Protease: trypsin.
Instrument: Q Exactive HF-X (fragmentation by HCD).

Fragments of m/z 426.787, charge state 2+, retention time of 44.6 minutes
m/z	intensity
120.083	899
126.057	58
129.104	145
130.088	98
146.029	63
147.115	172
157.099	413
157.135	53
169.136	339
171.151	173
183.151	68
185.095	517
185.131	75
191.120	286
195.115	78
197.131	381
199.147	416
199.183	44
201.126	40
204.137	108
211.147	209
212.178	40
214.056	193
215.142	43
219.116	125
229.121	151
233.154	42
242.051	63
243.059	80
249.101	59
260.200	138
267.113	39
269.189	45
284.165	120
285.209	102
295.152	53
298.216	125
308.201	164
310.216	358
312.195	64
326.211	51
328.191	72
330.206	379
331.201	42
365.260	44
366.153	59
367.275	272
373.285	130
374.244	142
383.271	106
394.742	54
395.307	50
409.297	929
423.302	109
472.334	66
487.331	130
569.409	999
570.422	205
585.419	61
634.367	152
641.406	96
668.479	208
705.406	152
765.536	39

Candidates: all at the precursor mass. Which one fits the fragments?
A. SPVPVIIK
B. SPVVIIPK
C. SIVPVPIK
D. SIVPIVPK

The answer is SPVPVIIK, option A.

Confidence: very strong, 99%
Fragment ions: y1-H2O at 129.104, y1-NH3 at 130.088, y1 at 147.115, a2 at 157.099, b2 at 185.095, y2 at 260.200, b3 at 284.165, y5^2 at 285.209, internal PVI at 310.216, y3 at 373.285, y7^2 at 383.271, internal PVII at 423.302, y5 at 569.409, y6 at 668.479, y7 at 765.536
Likely also present: FAM[+15.9949]IGLGK (2+), giving y2 at 204.137, b2 at 219.116, b3 at 366.153, y4 at 374.244, y5 at 487.331, y6 at 634.367, y7 at 705.406